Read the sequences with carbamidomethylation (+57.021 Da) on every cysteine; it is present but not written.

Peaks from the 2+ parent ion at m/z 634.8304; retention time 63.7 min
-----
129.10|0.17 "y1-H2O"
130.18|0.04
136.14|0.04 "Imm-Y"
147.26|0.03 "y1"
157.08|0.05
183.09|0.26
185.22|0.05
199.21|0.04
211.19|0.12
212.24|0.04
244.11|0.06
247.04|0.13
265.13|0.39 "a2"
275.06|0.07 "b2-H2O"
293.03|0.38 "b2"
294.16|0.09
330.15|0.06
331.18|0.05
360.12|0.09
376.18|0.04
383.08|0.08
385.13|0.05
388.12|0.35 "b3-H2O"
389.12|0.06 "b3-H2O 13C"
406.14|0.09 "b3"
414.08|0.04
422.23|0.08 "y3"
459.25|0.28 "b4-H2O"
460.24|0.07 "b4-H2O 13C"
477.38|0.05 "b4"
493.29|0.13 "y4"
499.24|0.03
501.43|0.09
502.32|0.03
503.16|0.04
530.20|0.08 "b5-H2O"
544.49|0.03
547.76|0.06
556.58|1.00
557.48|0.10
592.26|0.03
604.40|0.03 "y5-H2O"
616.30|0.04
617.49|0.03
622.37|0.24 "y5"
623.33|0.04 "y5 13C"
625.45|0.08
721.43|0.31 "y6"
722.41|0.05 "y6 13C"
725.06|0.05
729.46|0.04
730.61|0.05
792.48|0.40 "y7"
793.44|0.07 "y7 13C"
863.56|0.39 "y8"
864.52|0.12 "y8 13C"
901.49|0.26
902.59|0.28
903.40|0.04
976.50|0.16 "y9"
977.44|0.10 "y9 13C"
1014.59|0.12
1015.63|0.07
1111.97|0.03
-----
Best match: EYLAAVEAQFK (99%)
Mods: none; Elemental formula: C59H89N13O18; Calculated monoisotopic mass: 1267.6449 Da; Mass error: +1.1 ppm; Matched intensity: 53%; Bonds covered: 8 of 10; Order not shown by the fragments: E1-Y2, Q9-F10

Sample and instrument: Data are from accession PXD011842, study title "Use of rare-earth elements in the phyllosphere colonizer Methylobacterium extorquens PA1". Sample origin: Methylorubrum extorquens PA1. Sample conditions: strain: PA1; material: bacterial cells; setting: in planta (Arabidopsis thaliana phyllosphere). Proteins were proteolysed with trypsin. Spectra were acquired by HCD fragmentation; the instrument was Orbitrap Fusion. MS2 resolution: low (0.5 m/z tolerance).